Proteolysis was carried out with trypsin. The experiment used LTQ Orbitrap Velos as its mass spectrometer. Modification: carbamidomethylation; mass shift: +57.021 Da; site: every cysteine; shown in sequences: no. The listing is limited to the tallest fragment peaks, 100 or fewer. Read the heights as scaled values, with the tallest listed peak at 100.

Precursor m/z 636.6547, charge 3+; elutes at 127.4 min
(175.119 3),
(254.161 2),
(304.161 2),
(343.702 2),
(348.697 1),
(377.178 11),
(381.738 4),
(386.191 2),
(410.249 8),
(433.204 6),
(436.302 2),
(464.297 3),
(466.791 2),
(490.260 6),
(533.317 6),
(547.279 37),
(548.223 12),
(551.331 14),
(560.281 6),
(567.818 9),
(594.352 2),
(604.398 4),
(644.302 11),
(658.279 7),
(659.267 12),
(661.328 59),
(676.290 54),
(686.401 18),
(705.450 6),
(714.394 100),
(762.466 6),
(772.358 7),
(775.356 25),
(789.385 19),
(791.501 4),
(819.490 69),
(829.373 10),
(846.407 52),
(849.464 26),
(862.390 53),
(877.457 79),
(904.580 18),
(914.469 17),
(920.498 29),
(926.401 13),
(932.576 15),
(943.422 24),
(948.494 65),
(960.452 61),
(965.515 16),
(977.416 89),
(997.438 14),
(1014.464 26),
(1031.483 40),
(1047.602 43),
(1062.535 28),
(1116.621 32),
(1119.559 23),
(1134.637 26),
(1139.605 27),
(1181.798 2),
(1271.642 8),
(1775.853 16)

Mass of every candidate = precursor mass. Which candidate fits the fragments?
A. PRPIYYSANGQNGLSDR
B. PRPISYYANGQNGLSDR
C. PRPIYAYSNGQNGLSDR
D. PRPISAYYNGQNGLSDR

B, sequence PRPISYYANGQNGLSDR.

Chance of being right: 90%
Peak identities:
175.119  y1
254.161  b2
348.697  b6-H2O²⁺
377.178  y3
386.191  y7-H2O²⁺
436.302  a4
464.297  b4
490.260  y4
533.317  b5-H2O
547.279  y5
551.331  b5
560.281  b10²⁺
644.302  y6-NH3
661.328  y6
686.401  a6
714.394  b6
772.358  y7-NH3
789.385  y7
829.373  y8-NH3
846.407  y8
849.464  a7
877.457  b7
920.498  a8
943.422  y9-NH3
948.494  b8
960.452  y9
1014.464  y10-NH3
1031.483  y10
1062.535  b9
1119.559  b10